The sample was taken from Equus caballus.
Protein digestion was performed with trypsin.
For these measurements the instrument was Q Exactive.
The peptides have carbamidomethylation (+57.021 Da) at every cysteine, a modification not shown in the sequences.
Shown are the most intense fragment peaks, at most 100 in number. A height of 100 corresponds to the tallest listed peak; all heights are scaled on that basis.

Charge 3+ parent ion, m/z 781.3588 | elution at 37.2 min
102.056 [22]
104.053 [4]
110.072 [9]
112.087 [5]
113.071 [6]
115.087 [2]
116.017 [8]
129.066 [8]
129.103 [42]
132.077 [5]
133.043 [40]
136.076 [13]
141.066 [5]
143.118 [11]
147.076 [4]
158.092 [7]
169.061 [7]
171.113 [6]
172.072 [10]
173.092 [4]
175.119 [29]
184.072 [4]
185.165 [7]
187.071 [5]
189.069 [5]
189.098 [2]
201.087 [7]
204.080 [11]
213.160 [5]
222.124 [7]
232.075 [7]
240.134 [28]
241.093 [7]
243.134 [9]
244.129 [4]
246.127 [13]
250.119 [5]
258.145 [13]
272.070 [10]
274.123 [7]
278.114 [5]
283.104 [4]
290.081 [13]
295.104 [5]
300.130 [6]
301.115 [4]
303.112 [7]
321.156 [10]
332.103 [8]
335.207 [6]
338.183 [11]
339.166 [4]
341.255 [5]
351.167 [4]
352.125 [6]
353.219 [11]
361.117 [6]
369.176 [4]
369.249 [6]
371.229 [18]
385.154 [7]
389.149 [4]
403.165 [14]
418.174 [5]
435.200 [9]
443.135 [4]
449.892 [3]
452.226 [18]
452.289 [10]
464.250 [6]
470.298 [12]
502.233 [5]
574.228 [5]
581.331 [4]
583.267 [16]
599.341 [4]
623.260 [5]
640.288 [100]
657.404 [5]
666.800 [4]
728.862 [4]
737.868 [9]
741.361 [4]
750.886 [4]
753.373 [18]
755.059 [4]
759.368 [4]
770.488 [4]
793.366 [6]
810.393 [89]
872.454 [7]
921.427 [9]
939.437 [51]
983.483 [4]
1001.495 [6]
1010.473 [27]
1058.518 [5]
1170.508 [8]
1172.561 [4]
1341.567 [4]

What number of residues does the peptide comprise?
The peptide is 20 residues long.

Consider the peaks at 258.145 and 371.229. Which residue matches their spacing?
The gap is 113.084, which matches leucine or isoleucine (L/I), residue mass 113.084.

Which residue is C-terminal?
Arginine (R)

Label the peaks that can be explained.
y5 640.288, y7 810.393, y8 939.437, imm C(cam) 133.043, y1 175.119, b2-H2O 240.134, y9 1010.473, a1 102.056, y3 452.226, b3 371.229, y6 753.373, y4 583.267, internal-ECL 403.165, internal-CL-CO 246.127, b2 258.145, imm Y 136.076, internal-EC 290.081, b4 470.298, internal-GL-CO 143.118, b3-H2O 353.219, y2 338.183, internal-CA-CO 204.080, y2-NH3 321.156, internal-EC-H2O 272.070, b4-H2O 452.289, internal-GN 172.072, y8-H2O 921.427, internal-LE 243.134, y3-NH3 435.200, y10 1170.508, internal-GNC 332.103, b7 872.454, internal-GMN 303.112, internal-LV-CO 185.165, internal-AE 201.087, internal-CL 274.123, internal-CA 232.075, internal-EG-H2O 169.061, y1-NH3 158.092, internal-ECL-H2O 385.154, b8 1001.495, internal-CAE 361.117, y7-NH3 793.366, internal-GL 171.113, internal-LV 213.160, y5-NH3 623.260, imm R-NH3 112.087, internal-KLV 341.255, internal-GM 189.069, internal-LVEC 502.233, b9 1058.518, internal-NY-CO 250.119, internal-NY 278.114, internal-EG 187.071, y12 1341.567, b5 599.341, b6-H2O 741.361, b5-H2O 581.331, b6 759.368, internal-VEC 389.149, internal-AE-CO 173.092, internal-EGN-H2O 283.104, internal-EGN 301.115, b11 2+ 666.800, b8-H2O 983.483, imm M 104.053, b10 1172.561

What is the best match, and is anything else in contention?
EKLVECLEGNCAEGLGMNYR, almost certain